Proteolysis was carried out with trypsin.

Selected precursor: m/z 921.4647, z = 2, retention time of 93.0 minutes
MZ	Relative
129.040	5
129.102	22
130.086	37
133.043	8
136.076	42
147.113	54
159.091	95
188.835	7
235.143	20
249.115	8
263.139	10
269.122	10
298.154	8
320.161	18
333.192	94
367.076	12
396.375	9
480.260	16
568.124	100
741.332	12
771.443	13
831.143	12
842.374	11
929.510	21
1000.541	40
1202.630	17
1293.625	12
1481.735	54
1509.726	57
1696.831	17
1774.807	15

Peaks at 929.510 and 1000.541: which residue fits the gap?
A gap of 71.031 fits alanine (A), residue mass 71.037.

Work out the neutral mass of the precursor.
Result 1840.915 Da; calc: (m/z − 1.00728) × 2.

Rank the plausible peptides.
ERGITITSAATTC[Carbamidomethyl]FWK - 99%

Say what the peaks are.
y1 = 147.113, y2 = 333.192, y3 = 480.260, y5 = 741.332, y6 = 842.374, b7 = 771.443, b9 = 929.510, b10 = 1000.541, b12 = 1202.630, b14 = 1509.726, y1-H2O = 129.102, y1-NH3 = 130.086, y13-H2O = 1481.735, b2-NH3 = 269.122, immonium C(cam) = 133.043, immonium W = 159.091